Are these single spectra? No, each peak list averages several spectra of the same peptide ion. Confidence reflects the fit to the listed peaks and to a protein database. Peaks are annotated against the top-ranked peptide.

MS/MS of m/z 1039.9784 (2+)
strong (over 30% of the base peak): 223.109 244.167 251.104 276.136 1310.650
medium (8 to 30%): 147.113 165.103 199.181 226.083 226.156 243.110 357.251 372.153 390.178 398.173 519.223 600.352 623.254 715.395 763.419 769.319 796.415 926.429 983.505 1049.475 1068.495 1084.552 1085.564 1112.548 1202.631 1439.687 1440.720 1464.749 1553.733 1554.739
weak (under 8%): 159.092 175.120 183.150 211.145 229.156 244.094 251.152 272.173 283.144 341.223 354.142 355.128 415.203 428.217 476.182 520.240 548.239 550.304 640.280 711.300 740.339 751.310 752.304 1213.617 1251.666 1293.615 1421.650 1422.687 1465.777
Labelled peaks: [(147.113, "y1"), (244.167, "y2"), (357.251, "y3"), (600.352, "y5"), (763.419, "y6"), (983.505, "y8"), (1084.552, "y9"), (1310.650, "y11"), (1439.687, "y12"), (1553.733, "y13"), (251.104, "b2"), (398.173, "b3"), (640.280, "b5"), (769.319, "b6"), (226.156, "y2-H2O"), (1293.615, "y11-NH3"), (623.254, "b5-NH3"), (751.310, "b6-H2O"), (223.109, "a2"), (183.150, "int LP-CO"), (211.145, "int LP"), (226.083, "int NE-H2O"), (243.110, "int QN"), (244.094, "int NE"), (276.136, "int FQ"), (354.142, "int QNE-H2O"), (372.153, "int QNE"), (390.178, "int FQN"), (519.223, "int FQNE"), (548.239, "int PETGY"), (711.300, "int PETGYY"), (159.092, "imm. W"), (1085.564, "y9 13C"), (1554.739, "y13 13C")]
Best candidate: SYFQNEPETGYYGWLPK
How sure: near certain
Could also be: none in contention
Modified residues: none
Chemical formula: C99H131N21O29
Theoretical neutral mass: 2077.9422 Da
Intensity explained: 68%
Backbone bonds with an ion: 12 of 16
From protein: Ferrichrome outer membrane transporter/phage receptor (fhuA, P06971)
Residues whose order the peaks leave open: S1-Y2, P7-E8, G10-Y11, G13-W14

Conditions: Taxon: Escherichia coli. Spectra were acquired by HCD fragmentation.